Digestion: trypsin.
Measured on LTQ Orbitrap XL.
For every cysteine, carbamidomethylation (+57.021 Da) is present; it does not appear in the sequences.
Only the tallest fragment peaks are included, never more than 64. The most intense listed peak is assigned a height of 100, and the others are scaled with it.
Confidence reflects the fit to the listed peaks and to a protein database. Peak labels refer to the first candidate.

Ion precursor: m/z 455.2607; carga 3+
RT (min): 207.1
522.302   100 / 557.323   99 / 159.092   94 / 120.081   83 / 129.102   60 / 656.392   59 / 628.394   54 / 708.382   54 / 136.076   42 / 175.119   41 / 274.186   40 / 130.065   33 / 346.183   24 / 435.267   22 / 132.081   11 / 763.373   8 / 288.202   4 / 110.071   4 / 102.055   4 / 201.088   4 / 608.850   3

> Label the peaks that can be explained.
120.081  b2-NH3^2
159.092  immonium W
175.119  y1
288.202  y2
346.183  y5-NH3^2
435.267  y3
522.302  y4
557.323  b5
628.394  a6
656.392  b6
708.382  y5

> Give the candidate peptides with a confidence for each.
RVMLGVWSFLR
Confidence in the match: 0.99
Alternative assignments: -

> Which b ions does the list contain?
b5 and b6.

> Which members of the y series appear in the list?
y1, y2, y3, y4 and y5.

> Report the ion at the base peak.
That peak, m/z 522.302, is y4: the last 4 residues (SFLR), charge 1+.